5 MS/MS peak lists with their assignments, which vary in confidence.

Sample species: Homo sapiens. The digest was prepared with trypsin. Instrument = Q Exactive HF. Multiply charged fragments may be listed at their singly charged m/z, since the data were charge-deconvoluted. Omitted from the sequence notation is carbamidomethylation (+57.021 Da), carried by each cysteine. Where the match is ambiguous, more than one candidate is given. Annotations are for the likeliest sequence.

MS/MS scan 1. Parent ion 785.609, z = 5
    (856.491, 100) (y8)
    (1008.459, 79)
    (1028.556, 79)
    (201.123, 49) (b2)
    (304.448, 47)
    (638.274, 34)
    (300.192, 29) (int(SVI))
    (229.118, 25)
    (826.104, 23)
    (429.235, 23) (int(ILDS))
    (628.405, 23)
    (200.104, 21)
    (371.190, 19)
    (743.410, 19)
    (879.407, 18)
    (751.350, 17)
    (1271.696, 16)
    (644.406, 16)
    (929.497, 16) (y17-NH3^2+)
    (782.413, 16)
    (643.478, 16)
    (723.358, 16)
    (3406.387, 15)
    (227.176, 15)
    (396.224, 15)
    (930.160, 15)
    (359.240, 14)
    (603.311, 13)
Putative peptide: TVDQYFYGIKNDIQHAGVQYILDSVISALLADPTR
Conf.: 60%
Alternatives: LHEEEIQELQAQIQEQHVQIDVDVSKPDLTAALR with an M+1 precursor 15%
Precursor neutral mass: 3923.009 Da

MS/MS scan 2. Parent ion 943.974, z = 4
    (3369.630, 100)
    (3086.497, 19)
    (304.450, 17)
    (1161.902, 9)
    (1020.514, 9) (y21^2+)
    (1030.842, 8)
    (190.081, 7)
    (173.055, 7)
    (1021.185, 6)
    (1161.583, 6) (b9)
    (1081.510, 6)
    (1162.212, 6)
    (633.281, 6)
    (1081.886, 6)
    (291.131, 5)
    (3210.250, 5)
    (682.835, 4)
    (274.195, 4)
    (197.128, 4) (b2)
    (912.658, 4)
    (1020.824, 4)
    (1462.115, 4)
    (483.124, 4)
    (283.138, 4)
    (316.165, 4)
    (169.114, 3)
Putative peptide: VPVLDHWWQTETGSPITASCVGLGNSKTPPPGQAGK
Conf.: 60%
Alternatives: nothing close
Precursor neutral mass: 3771.867 Da

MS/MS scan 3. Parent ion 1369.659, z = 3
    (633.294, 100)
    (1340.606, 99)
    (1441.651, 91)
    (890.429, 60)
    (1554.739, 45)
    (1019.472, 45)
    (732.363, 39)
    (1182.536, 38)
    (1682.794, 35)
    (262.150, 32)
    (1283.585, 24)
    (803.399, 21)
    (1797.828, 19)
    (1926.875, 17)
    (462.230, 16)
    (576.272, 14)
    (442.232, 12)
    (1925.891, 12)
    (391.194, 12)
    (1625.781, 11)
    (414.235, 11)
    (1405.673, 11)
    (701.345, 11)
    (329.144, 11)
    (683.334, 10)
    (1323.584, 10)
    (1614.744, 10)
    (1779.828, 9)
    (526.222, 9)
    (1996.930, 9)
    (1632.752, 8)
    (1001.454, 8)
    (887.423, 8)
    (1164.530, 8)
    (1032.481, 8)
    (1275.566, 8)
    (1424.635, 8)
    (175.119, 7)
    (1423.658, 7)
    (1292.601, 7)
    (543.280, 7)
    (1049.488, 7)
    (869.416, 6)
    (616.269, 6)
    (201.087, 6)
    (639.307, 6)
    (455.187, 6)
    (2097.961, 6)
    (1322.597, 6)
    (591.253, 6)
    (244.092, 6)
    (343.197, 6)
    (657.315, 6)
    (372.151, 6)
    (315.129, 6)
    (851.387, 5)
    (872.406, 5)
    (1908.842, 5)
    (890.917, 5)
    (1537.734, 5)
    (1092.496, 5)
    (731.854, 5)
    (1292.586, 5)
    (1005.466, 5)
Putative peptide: unidentified
Precursor neutral mass: 4105.955 Da

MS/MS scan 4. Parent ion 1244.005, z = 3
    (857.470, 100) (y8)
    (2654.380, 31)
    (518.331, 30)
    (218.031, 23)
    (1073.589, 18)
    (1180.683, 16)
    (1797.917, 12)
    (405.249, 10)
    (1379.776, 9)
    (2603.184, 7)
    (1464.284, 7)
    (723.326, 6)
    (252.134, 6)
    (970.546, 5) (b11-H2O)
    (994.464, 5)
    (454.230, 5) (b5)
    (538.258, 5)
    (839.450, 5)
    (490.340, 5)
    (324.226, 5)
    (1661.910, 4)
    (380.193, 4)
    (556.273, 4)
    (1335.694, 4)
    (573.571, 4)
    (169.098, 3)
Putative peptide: GEPGLPGLPGLPGIKGEPGFIGPQGEPGLPGLPGTKGER
Conf.: 60%
Alternatives: nothing close
Precursor neutral mass: 3728.993 Da

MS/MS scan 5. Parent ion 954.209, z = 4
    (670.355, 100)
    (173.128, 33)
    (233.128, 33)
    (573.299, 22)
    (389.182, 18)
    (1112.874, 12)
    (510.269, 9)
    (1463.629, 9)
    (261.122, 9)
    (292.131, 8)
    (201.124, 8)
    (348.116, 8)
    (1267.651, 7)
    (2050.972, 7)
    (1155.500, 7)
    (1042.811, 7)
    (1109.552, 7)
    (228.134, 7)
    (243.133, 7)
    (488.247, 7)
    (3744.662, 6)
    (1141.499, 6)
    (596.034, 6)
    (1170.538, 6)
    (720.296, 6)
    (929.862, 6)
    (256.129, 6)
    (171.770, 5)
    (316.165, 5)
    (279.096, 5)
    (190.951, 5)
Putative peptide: unidentified
Precursor neutral mass: 3812.807 Da